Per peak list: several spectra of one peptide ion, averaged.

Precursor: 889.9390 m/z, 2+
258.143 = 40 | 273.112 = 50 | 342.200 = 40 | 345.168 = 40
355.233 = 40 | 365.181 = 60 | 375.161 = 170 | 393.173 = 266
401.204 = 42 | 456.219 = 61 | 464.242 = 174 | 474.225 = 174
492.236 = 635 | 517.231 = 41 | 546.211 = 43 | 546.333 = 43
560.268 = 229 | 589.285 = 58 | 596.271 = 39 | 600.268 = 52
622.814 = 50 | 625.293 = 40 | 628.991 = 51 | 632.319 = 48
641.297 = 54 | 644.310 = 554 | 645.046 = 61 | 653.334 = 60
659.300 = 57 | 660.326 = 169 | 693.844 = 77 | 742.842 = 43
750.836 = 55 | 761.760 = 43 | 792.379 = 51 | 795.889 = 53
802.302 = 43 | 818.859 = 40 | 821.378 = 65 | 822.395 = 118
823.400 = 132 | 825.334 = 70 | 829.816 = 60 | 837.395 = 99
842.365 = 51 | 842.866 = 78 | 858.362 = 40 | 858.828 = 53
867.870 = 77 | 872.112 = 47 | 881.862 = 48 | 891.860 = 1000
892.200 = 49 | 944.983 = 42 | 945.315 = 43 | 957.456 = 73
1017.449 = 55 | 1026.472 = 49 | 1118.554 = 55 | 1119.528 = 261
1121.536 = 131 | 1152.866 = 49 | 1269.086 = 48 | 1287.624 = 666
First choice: SASFVPAPAEPTAGSFSR, high
Molecular formula: C79H119N21O26; Calculated mass: 1777.8635 Da; Intensity explained: 52%; Residues whose order the peaks leave open: S1-F4, P8-E10, P11-R18
Annotation: 365.181 a_4; 375.161 b_4-H2O; 393.173 b_4; 464.242 a_5; 474.225 b_5-H2O; 492.236 b_5; 560.268 y_11(2+); 589.285 b_6; 644.310 y_13(2+); 660.326 b_7; 693.844 y_14(2+); 822.395 y_8; 837.395 y_17-H2O(2+); 957.456 b_10; 1119.528 y_11; 1287.624 y_13

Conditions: Sample organism: Zea mays. Fragmentation type: CID.